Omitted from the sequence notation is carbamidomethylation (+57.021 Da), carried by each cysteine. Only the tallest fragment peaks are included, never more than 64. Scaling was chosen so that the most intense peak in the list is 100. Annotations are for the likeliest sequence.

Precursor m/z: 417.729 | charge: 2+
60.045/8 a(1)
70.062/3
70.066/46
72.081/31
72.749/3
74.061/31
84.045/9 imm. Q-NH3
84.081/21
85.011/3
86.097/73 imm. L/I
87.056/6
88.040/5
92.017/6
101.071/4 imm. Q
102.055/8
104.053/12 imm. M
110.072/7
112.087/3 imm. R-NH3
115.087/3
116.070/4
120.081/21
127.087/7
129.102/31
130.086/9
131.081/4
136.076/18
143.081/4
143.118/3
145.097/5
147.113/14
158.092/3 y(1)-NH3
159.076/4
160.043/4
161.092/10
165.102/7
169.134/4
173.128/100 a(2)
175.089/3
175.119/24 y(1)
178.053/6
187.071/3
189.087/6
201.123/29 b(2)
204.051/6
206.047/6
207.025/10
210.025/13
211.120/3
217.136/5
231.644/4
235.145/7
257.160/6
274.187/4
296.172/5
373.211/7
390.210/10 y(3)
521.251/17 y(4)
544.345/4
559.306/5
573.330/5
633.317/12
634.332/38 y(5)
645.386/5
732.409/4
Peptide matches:
1) SILMSQR (0.98)
Theoretical neutral mass: 833.4429 Da; Bonds covered: 4 of 6; Residues whose order the peaks leave open: S1-I2, S5-Q6

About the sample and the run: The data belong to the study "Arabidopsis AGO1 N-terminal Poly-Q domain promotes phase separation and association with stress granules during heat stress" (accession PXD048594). Derived from Arabidopsis thaliana. GFP-trap magnetic IP from ground seedlings, on-bead trypsin digestion, nanoLC-MS/MS on Q Exactive Plus with EASY-nanoLC 1000; Mascot and Proline spectral counts. Conditions of this sample: material: seedlings, GFP immunoprecipitate. Cleavage enzyme: trypsin. Acquired on Q Exactive Plus.